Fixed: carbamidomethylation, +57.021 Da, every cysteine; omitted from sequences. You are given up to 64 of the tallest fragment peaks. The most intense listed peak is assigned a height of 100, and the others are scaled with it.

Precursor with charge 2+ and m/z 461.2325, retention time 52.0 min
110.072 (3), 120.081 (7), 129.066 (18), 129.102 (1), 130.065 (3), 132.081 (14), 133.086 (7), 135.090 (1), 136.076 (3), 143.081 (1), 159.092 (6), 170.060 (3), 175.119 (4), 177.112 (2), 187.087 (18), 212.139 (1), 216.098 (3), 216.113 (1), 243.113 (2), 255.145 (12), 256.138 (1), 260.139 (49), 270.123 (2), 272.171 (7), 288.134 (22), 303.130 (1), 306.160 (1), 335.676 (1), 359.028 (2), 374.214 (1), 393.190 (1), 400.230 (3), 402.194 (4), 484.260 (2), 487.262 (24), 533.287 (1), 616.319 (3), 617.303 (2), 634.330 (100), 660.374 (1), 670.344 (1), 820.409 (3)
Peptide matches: {"TWFSQPR": "99%"}
Modified residues: none
Molecular formula: C43H60N12O11
Monoisotopic mass: 920.4505 Da
Error: -0.0 ppm
Explained intensity: 73%
From protein: HECT-type E3 ubiquitin transferase (A0A0F7SKR7)
Protein's organism: Phaffia rhodozyma
Observed mass: 920.450 Da
Residues the ladder does not order: none
Peak annotations:
120.081 imm F
159.092 imm W
175.119 y1
216.098 int SQ
255.145 y2-NH3
260.139 a2
270.123 b2-H2O
272.171 y2
288.134 b2
400.230 y3
402.194 y6-NH3++
487.262 y4
616.319 y5-H2O
617.303 y5-NH3
634.330 y5
820.409 y6

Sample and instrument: The origin of the sample is Phaffia rhodozyma. Sample conditions: strain: CBS 6938; material: cells; time: 12 h culture; extract: K-ε-GG ubiquitin remnant peptide enrichment. Proteolysis: trypsin. Instrument: Q Exactive HF-X, HCD.